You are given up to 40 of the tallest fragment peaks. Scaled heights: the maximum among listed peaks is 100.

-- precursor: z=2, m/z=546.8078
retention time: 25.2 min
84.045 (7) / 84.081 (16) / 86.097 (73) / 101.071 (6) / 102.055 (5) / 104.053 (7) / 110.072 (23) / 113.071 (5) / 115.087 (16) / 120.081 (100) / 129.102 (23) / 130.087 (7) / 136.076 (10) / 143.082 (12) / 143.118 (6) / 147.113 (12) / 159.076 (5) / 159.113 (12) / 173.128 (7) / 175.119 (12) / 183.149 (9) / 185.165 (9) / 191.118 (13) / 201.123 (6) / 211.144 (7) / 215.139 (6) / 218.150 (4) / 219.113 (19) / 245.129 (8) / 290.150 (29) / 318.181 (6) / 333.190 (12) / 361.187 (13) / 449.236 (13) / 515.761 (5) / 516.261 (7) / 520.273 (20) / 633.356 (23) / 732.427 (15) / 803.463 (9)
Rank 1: AAFAVLASGSAK
Match confidence: 0.99
Runners-up: none
Molecular formula: C49H81N13O15; Theoretical neutral mass: 1091.5975 Da; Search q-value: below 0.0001; From protein: Penicillin-binding protein 1A (mrcA, B6EM36); Position in protein: 104-115; Taxon: Aliivibrio salmonicida; Precursor neutral mass: 1091.601 Da; Order not fixed by the main ion series: S8-S10
Fragment matches:
| m/z | ion |
|---|---|
| 147.113 | y(1) |
| 218.150 | y(2) |
| 449.236 | y(5) |
| 520.273 | y(6) |
| 633.356 | y(7) |
| 732.427 | y(8) |
| 803.463 | y(9) |
| 143.082 | b(2) |
| 290.150 | b(3) |
| 361.187 | b(4) |
| 129.102 | y(1)-H2O |
| 130.087 | y(1)-NH3 |
| 201.123 | y(2)-NH3 |
| 115.087 | a(2) |
| 333.190 | a(4) |
| 159.076 | internal-AS |
| 191.118 | internal-AF-CO |
| 219.113 | internal-AF |
| 318.181 | internal-FAV |
| 84.081 | imm. K-NH3 |
| 86.097 | imm. L/I |
| 120.081 | imm. F |

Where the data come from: The sample was obtained from Aliivibrio salmonicida LFI1238. Recorded for this sample: strain: LFI1238; medium: minimal medium with 1% beta-chitin as sole carbon source; time: mid-exponential phase. The sample was digested using trypsin. Tandem mass spectra were obtained on Q Exactive by means of HCD fragmentation.